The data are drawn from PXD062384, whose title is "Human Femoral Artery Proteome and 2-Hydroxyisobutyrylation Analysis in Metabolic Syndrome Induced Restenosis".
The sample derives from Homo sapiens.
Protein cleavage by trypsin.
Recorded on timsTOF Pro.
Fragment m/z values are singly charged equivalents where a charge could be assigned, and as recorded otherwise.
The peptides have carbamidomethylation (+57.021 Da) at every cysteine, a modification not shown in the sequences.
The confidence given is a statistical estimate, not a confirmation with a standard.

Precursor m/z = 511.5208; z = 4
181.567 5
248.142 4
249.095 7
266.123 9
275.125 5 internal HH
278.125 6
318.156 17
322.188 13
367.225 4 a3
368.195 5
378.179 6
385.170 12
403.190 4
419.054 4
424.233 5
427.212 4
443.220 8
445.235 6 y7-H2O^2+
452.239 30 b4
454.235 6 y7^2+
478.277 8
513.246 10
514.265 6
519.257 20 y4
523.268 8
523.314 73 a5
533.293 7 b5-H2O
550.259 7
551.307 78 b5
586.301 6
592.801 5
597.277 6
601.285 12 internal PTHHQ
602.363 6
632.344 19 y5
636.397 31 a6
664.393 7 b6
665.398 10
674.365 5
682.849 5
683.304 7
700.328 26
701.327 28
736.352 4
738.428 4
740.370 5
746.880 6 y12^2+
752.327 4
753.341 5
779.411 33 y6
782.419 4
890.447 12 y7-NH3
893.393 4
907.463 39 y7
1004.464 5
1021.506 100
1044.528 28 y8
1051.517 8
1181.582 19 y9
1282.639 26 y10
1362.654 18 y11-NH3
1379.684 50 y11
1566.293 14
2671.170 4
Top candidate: RHTGVIPTHHQFITNER (confidence 99%)
Mods: none
Theoretical neutral mass: 2042.0558 Da
Matched intensity: 56%
Backbone bonds with an ion: 10 of 16
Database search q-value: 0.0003
Protein match: Sorbin and SH3 domain-containing protein 1 (SORBS1, Q9BX66)
Residues: 760-776
Organism: Homo sapiens
Residues the ladder does not order: R1-G4, T14-R17